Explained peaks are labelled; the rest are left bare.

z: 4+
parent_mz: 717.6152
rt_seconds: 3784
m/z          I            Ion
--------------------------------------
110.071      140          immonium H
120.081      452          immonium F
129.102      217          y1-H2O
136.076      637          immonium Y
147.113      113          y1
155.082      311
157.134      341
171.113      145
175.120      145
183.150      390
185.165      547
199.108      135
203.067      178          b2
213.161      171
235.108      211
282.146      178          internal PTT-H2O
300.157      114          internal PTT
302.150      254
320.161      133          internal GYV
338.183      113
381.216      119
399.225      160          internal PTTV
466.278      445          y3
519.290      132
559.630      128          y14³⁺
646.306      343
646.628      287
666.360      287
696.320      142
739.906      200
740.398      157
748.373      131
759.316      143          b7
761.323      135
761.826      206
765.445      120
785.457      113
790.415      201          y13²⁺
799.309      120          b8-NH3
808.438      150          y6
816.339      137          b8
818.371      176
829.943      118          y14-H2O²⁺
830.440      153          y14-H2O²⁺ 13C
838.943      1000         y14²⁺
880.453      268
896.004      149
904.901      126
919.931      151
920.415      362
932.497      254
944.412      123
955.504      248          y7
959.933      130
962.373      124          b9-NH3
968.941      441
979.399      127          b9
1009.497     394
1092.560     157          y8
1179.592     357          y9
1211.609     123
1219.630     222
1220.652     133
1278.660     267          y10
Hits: {"SDEAENIGYVIPTTVVSHFLNDYRK": "90%"}
Molecular formula: C128H195N33O42 | Intensity explained: 43% | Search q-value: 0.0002

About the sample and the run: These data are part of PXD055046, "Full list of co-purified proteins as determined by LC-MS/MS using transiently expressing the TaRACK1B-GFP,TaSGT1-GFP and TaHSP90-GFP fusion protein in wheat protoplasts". Source organism: Triticum aestivum. Experimental condition: material: protoplasts; genotype: transient expression of TaSGT1-GFP; treatment: bait TaSGT1-GFP; time: 16 h after transfection; extract: immunoprecipitation eluate. Proteolysis: trypsin. Fragmentation method: HCD.